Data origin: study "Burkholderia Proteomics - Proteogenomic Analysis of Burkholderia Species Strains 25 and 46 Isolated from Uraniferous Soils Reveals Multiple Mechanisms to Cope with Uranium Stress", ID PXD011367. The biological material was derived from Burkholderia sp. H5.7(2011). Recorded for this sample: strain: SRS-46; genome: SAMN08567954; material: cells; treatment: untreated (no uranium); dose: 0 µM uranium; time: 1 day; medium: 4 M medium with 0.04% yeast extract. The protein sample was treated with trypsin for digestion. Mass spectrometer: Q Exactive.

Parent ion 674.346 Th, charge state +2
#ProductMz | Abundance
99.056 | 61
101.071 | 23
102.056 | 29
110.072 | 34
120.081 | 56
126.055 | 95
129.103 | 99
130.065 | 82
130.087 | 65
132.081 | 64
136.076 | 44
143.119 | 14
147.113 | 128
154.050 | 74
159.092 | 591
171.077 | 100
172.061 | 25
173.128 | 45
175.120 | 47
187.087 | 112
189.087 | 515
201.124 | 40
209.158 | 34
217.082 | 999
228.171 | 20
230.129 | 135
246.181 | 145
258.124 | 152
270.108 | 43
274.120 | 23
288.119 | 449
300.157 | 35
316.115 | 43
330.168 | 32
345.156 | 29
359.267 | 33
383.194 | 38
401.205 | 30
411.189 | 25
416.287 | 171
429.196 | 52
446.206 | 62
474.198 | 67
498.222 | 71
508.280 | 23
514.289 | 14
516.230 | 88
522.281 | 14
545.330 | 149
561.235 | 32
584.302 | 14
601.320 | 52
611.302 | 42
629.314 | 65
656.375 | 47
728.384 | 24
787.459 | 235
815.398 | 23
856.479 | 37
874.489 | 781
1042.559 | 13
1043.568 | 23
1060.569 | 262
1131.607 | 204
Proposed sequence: SEAWSLEEGIVK
Reliability: 99%
PTMs: none
Chemical formula: C60H94N14O21
Calculated monoisotopic mass: 1346.6718 Da
Matched intensity: 80%
Cleavages seen: 9 of 11
Order taken from the database: S1-E2, L6-E7
Fragment annotation:
147.113	y1
246.181	y2
359.267	y3
416.287	y4
545.330	y5
787.459	y7
874.489	y8
1060.569	y9
1131.607	y10
217.082	b2
288.119	b3
474.198	b4
561.235	b5
129.103	y1-H2O
130.087	y1-NH3
228.171	y2-H2O
856.479	y8-H2O
1042.559	y9-H2O
270.108	b3-H2O
189.087	a2
446.206	a4
173.128	int(SL-CO)
201.124	int(SL)
230.129	int(AW-CO)
258.124	int(AW)
274.120	int(WS)
300.157	int(EGI)
316.115	int(EEG)
330.168	int(SLE)
345.156	int(AWS)
429.196	int(LEEG)
102.056	imm(E)
159.092	imm(W)